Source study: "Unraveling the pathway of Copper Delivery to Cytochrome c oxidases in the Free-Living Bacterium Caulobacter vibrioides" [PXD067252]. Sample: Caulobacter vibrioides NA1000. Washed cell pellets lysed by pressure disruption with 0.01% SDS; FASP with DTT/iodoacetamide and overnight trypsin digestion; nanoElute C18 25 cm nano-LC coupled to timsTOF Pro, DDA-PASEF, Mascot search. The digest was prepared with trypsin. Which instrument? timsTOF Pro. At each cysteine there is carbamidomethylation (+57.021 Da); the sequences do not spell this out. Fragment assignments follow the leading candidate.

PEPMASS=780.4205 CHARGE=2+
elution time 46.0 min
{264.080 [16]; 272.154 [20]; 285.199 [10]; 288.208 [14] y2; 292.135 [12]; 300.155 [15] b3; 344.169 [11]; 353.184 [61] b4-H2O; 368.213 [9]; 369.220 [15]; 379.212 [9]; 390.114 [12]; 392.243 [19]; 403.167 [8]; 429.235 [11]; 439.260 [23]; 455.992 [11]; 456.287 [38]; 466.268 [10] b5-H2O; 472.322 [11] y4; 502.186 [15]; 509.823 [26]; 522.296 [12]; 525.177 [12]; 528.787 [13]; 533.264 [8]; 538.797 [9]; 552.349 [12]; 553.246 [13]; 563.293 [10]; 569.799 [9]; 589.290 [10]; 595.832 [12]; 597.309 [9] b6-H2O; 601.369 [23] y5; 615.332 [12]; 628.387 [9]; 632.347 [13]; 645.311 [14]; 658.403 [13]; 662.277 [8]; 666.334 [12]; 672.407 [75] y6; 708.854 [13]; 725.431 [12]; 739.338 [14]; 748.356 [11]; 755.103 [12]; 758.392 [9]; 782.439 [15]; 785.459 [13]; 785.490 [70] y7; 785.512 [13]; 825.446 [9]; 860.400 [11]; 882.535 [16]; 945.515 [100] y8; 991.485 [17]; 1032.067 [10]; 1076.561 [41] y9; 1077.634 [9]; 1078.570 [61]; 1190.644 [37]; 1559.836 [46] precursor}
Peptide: EGLALMCLAEALLR [99%]
Calculated mass: 1558.8211 Da
Bonds covered: 8 of 13
Source protein: Bifunctional protein PutA (putA, A0A0H3C5Q1)
Species: Caulobacter vibrioides
Measured neutral mass: 1558.826 Da